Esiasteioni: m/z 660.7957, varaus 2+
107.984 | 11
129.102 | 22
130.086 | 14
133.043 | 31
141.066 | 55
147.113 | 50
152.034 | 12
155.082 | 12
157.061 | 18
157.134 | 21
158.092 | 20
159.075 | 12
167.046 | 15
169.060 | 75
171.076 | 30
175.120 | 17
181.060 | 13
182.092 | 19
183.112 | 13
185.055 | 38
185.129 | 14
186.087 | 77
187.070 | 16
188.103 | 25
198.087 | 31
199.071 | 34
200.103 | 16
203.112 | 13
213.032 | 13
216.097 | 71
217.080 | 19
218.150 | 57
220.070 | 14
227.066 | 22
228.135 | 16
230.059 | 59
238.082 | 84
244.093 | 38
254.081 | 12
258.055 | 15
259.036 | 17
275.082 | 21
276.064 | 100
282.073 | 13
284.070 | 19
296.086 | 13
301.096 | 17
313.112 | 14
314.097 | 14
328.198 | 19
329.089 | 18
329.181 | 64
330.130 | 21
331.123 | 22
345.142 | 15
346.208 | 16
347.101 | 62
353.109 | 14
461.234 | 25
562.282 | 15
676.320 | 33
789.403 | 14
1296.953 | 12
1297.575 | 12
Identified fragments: y1 +K at 147.11, y2 +A at 218.15, y3 +Q at 346.21, y4 +D at 461.23, y5 +T at 562.28, y6 +N at 676.32, y7 +I at 789.40, b2 +AN at 186.09, y1-H2O at 129.10, y1-NH3 at 130.09, y3-H2O at 328.20, y3-NH3 at 329.18, b2-NH3 at 169.06, b3-NH3 at 329.09, a2 at 158.09, internal-NTD-H2O at 313.11, internal-NTD at 331.12, internal-TDQ at 345.14, internal-C(cam)DA at 347.10, immonium C(cam) at 133.04
Candidate: ANC(cam)DAINTDQAK
ID confidence: 99%
Chemical formula: C51H85N17O22S
Precursor mass error: -0.6 ppm
Share of listed intensity explained: 38%
Bonds covered: 8 of 11
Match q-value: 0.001
From protein: Uncharacterized protein (MGAL_10B041002, A0A8B6F2W4)
Species: Mytilus galloprovincialis
Measured neutral mass: 1319.577 Da

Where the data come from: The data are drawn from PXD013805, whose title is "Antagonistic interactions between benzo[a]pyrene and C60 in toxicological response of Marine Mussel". Sample species: Mytilus galloprovincialis. Marine mussels were exposed for 3 days to benzo[a]pyrene, fullerene (nC60) or mixtures of benzo[a]pyrene with 1 mg/L nC60, against a DMSO vehicle control, to study the interaction of the two contaminants. Label-free shotgun proteomics of digestive gland tissue (3 pooled mussels per replicate) was used alongside DNA damage biomarkers and chemical uptake measurements. Cleaved with trypsin. The mass spectrometer was LTQ Orbitrap Velos.